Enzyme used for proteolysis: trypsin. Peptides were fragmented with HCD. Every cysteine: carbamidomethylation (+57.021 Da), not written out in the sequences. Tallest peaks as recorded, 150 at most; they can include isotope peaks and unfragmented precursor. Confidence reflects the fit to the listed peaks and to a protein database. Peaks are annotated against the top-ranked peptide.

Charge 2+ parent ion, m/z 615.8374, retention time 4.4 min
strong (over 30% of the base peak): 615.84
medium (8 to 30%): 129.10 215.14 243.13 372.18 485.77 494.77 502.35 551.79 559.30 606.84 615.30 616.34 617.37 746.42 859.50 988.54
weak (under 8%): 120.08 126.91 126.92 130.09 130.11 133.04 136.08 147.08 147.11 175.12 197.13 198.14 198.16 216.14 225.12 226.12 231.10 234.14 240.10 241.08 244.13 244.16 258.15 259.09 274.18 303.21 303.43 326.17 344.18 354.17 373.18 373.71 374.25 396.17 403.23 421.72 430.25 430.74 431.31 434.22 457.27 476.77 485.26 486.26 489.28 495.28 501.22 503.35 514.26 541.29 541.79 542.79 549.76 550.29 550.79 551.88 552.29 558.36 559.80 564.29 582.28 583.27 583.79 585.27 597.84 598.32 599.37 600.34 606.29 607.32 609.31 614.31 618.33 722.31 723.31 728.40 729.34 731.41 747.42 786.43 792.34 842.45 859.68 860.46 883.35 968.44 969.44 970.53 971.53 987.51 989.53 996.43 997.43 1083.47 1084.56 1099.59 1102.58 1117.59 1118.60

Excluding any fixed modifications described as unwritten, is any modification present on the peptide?
No.

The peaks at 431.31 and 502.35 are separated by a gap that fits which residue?
The residue mass of alanine (A) is 71.04, which matches the gap of 71.04.

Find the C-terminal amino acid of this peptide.
K = lysine.

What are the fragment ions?
129.10 -> y1-H2O, 130.09 -> y1-NH3, 130.11 -> y1-H2O isotope, 147.11 -> y1, 215.14 -> a2, 225.12 -> b2-H2O, 231.10 -> int. EE-CO, 241.08 -> int. EE-H2O, 243.13 -> b2, 244.13 -> b2 isotope, 259.09 -> int. EE, 303.21 -> y2, 344.18 -> a3, 354.17 -> b3-H2O, 372.18 -> b3, 373.18 -> b3 isotope, 373.71 -> y6²⁺, 430.25 -> y7²⁺, 431.31 -> y3, 457.27 -> a4, 485.26 -> b4, 485.77 -> y8-H2O²⁺, 486.26 -> y8-NH3²⁺, 494.77 -> y8²⁺, 495.28 -> y8²⁺ isotope, 501.22 -> int. EELE, 502.35 -> y4, 503.35 -> y4 isotope, 542.79 -> b9²⁺, 550.29 -> y9-H2O²⁺, 550.79 -> y9-H2O²⁺ isotope, 559.30 -> y9²⁺, 559.80 -> y9²⁺ isotope, 599.37 -> y5-H2O, 600.34 -> y5-NH3, 606.84 -> precursor-H2O²⁺, 607.32 -> precursor-NH3²⁺, 615.84 -> precursor²⁺, 616.34 -> precursor²⁺ isotope, 728.40 -> y6-H2O, 746.42 -> y6, 747.42 -> y6 isotope, 859.50 -> y7, 970.53 -> y8-H2O, 971.53 -> y8-H2O isotope, 988.54 -> y8, 1084.56 -> b9, 1117.59 -> y9

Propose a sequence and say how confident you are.
1. LEELEDAKRK | 99%

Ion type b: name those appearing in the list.
b2, b3, b4 and b9.